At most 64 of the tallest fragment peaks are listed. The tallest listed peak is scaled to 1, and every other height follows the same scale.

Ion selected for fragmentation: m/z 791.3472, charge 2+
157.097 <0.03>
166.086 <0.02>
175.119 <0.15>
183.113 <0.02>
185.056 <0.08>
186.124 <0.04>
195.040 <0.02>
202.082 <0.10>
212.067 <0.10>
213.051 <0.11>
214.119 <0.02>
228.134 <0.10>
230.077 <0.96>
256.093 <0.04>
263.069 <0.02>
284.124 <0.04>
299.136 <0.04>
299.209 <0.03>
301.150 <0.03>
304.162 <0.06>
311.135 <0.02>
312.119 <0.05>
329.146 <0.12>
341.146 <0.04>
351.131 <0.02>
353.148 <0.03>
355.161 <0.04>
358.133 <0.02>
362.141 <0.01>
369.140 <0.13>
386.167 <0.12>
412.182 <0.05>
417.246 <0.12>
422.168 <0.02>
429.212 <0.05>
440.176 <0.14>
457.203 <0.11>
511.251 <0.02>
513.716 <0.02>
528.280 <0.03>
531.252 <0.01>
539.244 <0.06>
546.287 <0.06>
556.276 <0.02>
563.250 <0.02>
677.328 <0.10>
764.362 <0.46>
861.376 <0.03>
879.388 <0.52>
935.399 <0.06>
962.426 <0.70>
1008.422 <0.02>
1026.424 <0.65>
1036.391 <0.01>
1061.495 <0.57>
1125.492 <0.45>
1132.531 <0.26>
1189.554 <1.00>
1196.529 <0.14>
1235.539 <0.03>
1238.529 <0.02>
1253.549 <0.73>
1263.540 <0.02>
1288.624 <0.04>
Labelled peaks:
175.12	y1
304.16	y2
417.25	y3
546.29	y4
677.33	y5
764.36	y6
879.39	y7
1026.42	y8
513.72	y8^2
1125.49	y9
563.25	y9^2
1196.53	y10
1253.55	y11
230.08	b2
329.15	b3
386.17	b4
457.20	b5
556.28	b6
528.28	y4-H2O
861.38	y7-H2O
962.43	y8-CH4SO
1008.42	y8-H2O
1061.50	y9-CH4SO
531.25	y9-CH4SO^2
1132.53	y10-CH4SO
1189.55	y11-CH4SO
1235.54	y11-H2O
1288.62	y12-CH4SO
212.07	b2-H2O
213.05	b2-NH3
311.14	b3-H2O
312.12	b3-NH3
369.14	b4-NH3
440.18	b5-NH3
539.24	b6-NH3
202.08	a2
301.15	a3
429.21	a5
157.10	VG internal
186.12	NV-CO internal
214.12	NV internal
228.13	VGA internal
263.07	M[+15.9949]D internal
362.14	VM[+15.9949]D internal
Sequence: DNVGAVM[+15.9949]DSMELER, 0.99
Mods: oxidation on M7
Chemical formula: C62H104N18O26S2
Monoisotopic mass: 1580.6811 Da
Mass error: -0.8 ppm
Matched intensity: 93%
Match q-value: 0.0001
Observed mass: 1580.680 Da
Order not shown by the fragments: D1-N2

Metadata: Species listed for the study: Spodoptera frugiperda and Trichoplusia ni. Sample conditions: strain: High Five; material: cells; extract: tryptic peptides, high pH reversed-phase prefractionated; method: MaxQuant Andromeda peak list, HCD FTMS. Protein cleavage by trypsin. Note that fragments of known charge are reported as if singly charged.